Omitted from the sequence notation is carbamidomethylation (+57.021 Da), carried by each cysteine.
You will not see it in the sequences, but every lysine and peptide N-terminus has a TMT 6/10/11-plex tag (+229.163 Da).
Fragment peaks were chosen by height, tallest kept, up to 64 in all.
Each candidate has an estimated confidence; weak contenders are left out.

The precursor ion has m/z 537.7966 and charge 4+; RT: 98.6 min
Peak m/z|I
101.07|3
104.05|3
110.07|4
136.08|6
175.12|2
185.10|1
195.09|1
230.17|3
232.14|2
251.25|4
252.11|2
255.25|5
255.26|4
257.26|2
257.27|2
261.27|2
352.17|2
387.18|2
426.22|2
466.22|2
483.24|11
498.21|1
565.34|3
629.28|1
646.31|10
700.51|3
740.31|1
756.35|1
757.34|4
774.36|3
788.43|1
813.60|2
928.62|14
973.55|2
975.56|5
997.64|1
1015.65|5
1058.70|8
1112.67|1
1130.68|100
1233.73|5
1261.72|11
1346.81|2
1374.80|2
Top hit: IKLDSDMLQYGGHGR (0.99)
Calculated mass: 2147.1563 Da | Precursor error: +0.5 ppm | Bond coverage: 13 of 14
Marked peaks: 175.12: y1, 232.14: y2, 185.10: y3^2, 426.22: y4, 483.24: y5, 646.31: y6, 774.36: y7, 700.51: b2, 813.60: b3, 928.62: b4, 1015.65: b5, 1130.68: b6, 1261.72: b7, 1374.80: b8, 352.17: y3-NH3, 466.22: y5-NH3, 629.28: y6-NH3, 757.34: y7-NH3, 997.64: b5-H2O, 1112.67: b6-H2O, 1233.73: a7, 1346.81: a8, 195.09: internal GH, 252.11: internal GGH, 101.07: Imm-Q, 104.05: Imm-M, 110.07: Imm-H, 136.08: Imm-Y, 230.17: intact tag

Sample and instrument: organism=Cyprinodon variegatus. Protein digestion was performed with trypsin. Acquisition was done on LTQ Orbitrap Elite.